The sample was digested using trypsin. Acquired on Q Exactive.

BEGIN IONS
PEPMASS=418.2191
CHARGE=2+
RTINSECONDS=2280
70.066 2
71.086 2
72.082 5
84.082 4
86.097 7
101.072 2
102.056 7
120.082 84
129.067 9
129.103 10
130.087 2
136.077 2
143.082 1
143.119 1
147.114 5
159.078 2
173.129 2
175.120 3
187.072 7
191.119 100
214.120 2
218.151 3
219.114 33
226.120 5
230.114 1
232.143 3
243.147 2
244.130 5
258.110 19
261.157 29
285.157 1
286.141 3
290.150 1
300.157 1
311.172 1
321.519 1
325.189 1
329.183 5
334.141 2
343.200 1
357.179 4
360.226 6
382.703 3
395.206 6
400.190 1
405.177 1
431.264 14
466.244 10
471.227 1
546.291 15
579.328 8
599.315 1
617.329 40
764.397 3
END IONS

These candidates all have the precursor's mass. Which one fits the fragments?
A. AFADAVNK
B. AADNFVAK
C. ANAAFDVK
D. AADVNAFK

Best fit: A

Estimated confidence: very high, 99%
Peak assignments: a2 = 191.119, imm. F = 120.082, y6 = 617.329, b2 = 219.114, y2 = 261.157, y5 = 546.291, y4 = 431.264, y1-18 = 129.103, int(AD) = 187.072, y3 = 360.226, imm. V = 72.082, y1 = 147.114, y2-17 = 244.130, int(ADAV) = 357.179, imm. K-17 = 84.082, y7^2+ = 382.703, int(DAV) = 286.141, y7 = 764.397, y2-18 = 243.147, int(FAD) = 334.141, y1-17 = 130.087, int(VN) = 214.120, int(AD-28) = 159.078, b3 = 290.150, b4 = 405.177, int(AVN) = 285.157, y6-18 = 599.315, y3-17 = 343.200
Likely co-fragmented peptide: AGELAYGR (2+), giving b2 = 129.067, y1 = 175.120, y2 = 232.143, b3 = 258.110, y3 = 395.206, y4 = 466.244, y5 = 579.328